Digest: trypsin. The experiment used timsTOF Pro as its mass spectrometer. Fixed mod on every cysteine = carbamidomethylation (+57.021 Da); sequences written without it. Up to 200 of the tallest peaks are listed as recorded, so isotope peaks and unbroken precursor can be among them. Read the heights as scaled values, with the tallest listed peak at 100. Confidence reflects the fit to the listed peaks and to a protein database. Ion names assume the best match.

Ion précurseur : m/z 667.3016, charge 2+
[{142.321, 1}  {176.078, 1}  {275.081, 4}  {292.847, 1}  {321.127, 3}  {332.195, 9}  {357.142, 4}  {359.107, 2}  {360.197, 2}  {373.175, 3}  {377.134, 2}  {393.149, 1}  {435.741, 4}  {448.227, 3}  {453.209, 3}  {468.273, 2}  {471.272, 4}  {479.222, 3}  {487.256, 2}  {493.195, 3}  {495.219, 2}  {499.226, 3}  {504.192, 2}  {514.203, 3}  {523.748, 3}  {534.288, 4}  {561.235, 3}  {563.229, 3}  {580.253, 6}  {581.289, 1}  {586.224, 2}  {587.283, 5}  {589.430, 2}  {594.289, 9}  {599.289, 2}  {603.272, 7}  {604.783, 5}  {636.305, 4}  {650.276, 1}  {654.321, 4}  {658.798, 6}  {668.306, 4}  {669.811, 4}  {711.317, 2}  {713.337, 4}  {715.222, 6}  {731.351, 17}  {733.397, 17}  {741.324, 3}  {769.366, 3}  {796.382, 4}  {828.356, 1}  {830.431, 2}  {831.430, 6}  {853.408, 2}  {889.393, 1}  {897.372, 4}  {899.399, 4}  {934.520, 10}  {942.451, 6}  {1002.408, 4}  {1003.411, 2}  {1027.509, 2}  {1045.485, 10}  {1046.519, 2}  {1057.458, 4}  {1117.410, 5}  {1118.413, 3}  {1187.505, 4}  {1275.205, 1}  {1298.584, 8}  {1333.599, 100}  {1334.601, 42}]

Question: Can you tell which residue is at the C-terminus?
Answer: That is lysine (K).

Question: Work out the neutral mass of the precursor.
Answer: 1332.589 Da, calculated as (m/z − 1.00728) × 2.

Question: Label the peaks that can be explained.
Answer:
332.20 y3
594.29 y5
731.35 y6
830.43 y7
587.28 y10^2+
504.19 b4
1002.41 b8
1187.51 b10
713.34 y6-H2O
1027.51 y9-H2O
359.11 b3-NH3
586.22 b5-NH3
493.20 b8-NH3^2+
658.80 parent-NH3^2+
1333.60 parent
1003.41 b8 iso1
1334.60 parent iso1

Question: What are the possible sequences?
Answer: CQSQVHFDNAK
Confidence: 99%

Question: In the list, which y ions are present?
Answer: y3, y5, y6, y7 and y10.

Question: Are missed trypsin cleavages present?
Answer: The peptide contains none.

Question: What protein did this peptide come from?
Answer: Voltage-gated potassium channel (SAMN05444388_104126, A0A1M5MCC9), residues 257 to 267; number of other genes with the same peptide: 1.